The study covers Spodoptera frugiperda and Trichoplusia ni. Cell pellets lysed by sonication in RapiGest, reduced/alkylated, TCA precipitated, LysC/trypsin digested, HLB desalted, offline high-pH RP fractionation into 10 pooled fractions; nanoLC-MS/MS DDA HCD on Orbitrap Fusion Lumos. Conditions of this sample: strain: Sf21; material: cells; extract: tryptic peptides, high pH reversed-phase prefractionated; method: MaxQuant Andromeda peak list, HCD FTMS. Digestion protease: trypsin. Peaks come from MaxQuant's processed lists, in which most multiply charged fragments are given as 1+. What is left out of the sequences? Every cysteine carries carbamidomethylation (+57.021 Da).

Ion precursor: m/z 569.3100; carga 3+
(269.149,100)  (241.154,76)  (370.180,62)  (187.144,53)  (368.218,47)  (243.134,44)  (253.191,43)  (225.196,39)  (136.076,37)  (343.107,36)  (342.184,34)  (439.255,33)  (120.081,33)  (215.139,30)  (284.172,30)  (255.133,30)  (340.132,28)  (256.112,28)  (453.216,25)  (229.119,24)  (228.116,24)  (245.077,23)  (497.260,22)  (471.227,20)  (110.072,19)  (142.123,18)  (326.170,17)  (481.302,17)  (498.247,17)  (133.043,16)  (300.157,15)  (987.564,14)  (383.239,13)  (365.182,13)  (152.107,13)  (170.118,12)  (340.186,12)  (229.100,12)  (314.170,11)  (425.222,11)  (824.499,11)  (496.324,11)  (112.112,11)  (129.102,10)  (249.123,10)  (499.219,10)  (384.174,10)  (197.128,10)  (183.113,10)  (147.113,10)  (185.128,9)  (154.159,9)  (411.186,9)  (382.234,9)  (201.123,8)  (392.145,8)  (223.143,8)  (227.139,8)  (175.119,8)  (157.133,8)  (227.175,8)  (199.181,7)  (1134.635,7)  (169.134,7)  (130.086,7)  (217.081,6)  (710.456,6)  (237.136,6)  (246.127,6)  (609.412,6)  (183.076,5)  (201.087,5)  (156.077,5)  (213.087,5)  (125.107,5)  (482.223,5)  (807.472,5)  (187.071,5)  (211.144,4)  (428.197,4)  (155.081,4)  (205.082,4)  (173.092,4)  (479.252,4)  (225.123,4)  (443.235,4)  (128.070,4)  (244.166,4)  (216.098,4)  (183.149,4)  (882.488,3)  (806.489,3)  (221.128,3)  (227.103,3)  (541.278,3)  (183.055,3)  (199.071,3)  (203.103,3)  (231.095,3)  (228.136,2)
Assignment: LTIDEFYNTLLVHK
ID confidence: 0.99
Modified residues: none; Chemical formula: C80H124N18O23; Theoretical neutral mass: 1704.9087 Da; Error: -0.3 ppm; Intensity explained: 21%; Bonds covered: 10 of 13; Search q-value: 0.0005; Protein match: SFRICE_000002 (LOC118263343, A0A2H1VGV9); Species: Spodoptera frugiperda; Residues whose order the peaks leave open: L1-T2, I3-E5
Assignments: 187.144 -> a2; 136.076 -> imm Y; 120.081 -> imm F; 215.139 -> b2; 284.172 -> y2; 110.072 -> imm H; 987.564 -> y8; 383.239 -> y3; 824.499 -> y7; 496.324 -> y4; 129.102 -> y1-18; 197.128 -> b2-18; 147.113 -> y1; 392.145 -> internal-DEF; 1134.635 -> y9; 130.086 -> y1-17; 710.456 -> y6; 609.412 -> y5; 807.472 -> y7-17; 806.489 -> y7-18